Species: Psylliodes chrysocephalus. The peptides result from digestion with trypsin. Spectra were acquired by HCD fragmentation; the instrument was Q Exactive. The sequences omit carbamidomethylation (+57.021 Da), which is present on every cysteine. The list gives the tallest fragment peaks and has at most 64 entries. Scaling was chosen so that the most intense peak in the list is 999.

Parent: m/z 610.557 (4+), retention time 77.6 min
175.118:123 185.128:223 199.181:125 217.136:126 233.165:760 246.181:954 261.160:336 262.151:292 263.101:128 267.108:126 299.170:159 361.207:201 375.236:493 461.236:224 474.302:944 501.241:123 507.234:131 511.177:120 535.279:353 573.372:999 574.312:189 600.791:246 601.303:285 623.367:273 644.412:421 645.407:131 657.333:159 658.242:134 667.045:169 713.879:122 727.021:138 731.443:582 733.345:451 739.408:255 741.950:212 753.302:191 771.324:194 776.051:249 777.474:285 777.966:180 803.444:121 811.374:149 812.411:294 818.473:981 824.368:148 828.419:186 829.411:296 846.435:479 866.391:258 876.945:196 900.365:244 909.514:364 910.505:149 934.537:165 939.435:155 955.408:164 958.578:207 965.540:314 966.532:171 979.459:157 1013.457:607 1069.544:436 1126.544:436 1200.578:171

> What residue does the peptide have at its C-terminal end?
K = lysine.

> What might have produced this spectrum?
IFDEHELELLMCGIQHIDVK
Confidence: confident

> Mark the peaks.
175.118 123 ?
185.128 223 ?
199.181 125 ?
217.136 126 ?
233.165 760 a2
246.181 954 y2
261.160 336 b2
262.151 292 ?
263.101 128 ?
267.108 126 ?
299.170 159 int GIQ
361.207 201 y3
375.236 493 ?
461.236 224 ?
474.302 944 ?
501.241 123 ?
507.234 131 b8^2
511.177 120 int DEHE
535.279 353 y9^2
573.372 999 ?
574.312 189 ?
600.791 246 y10^2
601.303 285 ?
623.367 273 ?
644.412 421 ?
645.407 131 ?
657.333 159 y11^2
658.242 134 ?
667.045 169 ?
713.879 122 y12^2
727.021 138 y18^3
731.443 582 ?
733.345 451 ?
739.408 255 y6
741.950 212 ?
753.302 191 ?
771.324 194 b6
776.051 249 y19^3
777.474 285 ?
777.966 180 ?
803.444 121 ?
811.374 149 ?
812.411 294 ?
818.473 981 ?
824.368 148 ?
828.419 186 ?
829.411 296 ?
846.435 479 ?
866.391 258 ?
876.945 196 ?
900.365 244 ?
909.514 364 y8
910.505 149 ?
934.537 165 ?
939.435 155 ?
955.408 164 ?
958.578 207 ?
965.540 314 ?
966.532 171 ?
979.459 157 ?
1013.457 607 b8
1069.544 436 y9
1126.544 436 b9
1200.578 171 y10

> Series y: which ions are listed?
y2, y3, y6, y8, y9, y10, y11, y12, y18 and y19.

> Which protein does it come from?
E3 ubiquitin-protein ligase (PSYICH_LOCUS8193, A0A9P0CWT4), residues 752 to 771.